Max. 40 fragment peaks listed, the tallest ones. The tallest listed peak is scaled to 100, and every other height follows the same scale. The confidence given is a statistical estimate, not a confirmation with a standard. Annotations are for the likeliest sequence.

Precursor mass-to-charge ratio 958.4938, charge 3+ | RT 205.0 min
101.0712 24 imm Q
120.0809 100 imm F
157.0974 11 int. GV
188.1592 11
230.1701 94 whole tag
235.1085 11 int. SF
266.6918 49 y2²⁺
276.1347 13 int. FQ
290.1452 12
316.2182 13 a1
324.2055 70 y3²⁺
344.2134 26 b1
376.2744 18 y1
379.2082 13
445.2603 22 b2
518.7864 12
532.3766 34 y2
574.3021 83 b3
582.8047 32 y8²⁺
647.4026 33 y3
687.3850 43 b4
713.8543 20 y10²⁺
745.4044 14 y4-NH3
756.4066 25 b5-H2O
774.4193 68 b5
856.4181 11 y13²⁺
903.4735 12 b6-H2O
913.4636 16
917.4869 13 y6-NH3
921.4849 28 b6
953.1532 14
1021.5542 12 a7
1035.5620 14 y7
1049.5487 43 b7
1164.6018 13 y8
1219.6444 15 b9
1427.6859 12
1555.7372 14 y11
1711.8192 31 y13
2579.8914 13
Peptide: (+229.16)-NTEISFQIGVEFDETTADDRK(+229.16)
Reliability: 0.99
Next best: n/a
Precursor mass error: +3.5 ppm
Explained intensity: 91%
Bond coverage: 16 of 20
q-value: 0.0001
From protein: Fatty acid binding protein 3 (FABP3, G1T7R1)
Position in protein: 60-80
Species: Oryctolagus cuniculus
Order not fixed by the main ion series: F12-D13, T15-D18

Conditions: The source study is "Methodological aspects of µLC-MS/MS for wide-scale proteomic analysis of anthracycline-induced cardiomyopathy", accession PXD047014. Sample organism: Oryctolagus cuniculus. The study tests whether microflow LC-MS/MS can replace nanoflow LC-MS/MS for deep TMT-based proteomics, applied to rabbit left ventricular myocardium from severe daunorubicin-induced cardiomyopathy. Three daunorubicin-treated and three saline control rabbits were TMT-labelled, pooled, and analysed after 1D or 2D (high-pH fractionation) separation. The sample: strain: New Zealand White; material: left ventricular myocardium; tmt channels: daunorubicin-treated and saline control, 3 animals each. Protease: trypsin. Mass spectrometer Q Exactive, fragmentation HCD.